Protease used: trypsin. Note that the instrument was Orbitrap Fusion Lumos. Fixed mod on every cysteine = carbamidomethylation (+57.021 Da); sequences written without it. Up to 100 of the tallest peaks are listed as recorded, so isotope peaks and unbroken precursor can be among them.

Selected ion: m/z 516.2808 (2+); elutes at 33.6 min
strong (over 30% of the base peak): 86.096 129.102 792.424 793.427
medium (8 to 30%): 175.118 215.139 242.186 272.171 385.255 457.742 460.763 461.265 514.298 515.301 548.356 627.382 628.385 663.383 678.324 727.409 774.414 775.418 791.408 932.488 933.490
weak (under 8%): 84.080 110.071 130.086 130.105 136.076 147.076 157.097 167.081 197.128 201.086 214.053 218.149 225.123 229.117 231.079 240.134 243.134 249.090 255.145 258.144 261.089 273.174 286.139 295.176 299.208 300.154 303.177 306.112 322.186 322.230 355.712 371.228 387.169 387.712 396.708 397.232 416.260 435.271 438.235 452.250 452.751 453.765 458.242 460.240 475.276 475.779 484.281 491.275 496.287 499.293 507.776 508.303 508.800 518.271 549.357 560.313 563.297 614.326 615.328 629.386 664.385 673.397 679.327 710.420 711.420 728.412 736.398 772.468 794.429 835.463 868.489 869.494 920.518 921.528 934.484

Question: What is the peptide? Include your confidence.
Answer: VGTM(ox)IEIPR
Confidence: confident

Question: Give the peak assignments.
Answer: a2 = 129.102, Imm-L/I = 86.096, y5 = 627.382, y4 = 514.298, y2 = 272.171, y6 = 774.414, y8-H2O(2+) = 457.742, y1 = 175.118, y3 = 385.255, y4 isotope = 515.301, y5 isotope = 628.385, y8 = 932.488, y6 isotope = 775.418, y8 isotope = 933.490, y8-H2O(2+) isotope = 458.242, y6-CH4SO = 710.420, y8-CH4SO = 868.489, y6(2+) = 387.712, b3 = 258.144, b2 = 157.097, a2 isotope = 130.105, y2-NH3 = 255.145, parent-CH4SO(2+) = 484.281, y2 isotope = 273.174, internal GTM(ox) = 306.112, y7(2+) = 438.235, y8-CH4SO isotope = 869.494, y6-CH4SO(2+) = 355.712, b3-H2O = 240.134, y4-H2O = 496.287, b4-H2O = 387.169, y6-CH4SO isotope = 711.420, y5 2nd isotope = 629.386

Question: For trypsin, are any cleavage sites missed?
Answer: No.